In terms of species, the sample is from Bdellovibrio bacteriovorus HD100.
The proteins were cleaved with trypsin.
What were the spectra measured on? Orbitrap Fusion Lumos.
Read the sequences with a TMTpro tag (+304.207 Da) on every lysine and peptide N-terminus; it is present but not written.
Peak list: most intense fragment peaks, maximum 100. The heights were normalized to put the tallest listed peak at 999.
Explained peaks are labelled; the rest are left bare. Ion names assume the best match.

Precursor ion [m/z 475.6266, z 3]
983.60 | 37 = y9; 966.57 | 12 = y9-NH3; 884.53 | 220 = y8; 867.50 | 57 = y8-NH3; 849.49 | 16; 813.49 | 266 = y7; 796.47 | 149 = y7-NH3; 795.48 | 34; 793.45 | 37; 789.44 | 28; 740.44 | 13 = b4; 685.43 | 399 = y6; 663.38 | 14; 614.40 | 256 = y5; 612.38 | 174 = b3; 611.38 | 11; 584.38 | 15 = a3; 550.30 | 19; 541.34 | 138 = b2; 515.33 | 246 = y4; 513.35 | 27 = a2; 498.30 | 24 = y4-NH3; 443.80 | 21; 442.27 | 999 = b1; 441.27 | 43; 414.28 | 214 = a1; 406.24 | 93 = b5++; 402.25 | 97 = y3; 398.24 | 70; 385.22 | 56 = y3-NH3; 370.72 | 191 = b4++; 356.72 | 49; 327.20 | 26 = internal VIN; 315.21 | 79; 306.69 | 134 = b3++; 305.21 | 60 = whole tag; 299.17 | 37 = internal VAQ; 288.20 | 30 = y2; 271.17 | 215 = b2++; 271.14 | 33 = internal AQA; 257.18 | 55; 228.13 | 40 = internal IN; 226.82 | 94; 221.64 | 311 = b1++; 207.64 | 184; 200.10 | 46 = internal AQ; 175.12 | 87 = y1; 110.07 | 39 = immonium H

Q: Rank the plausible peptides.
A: HVAQAVINIR [99%]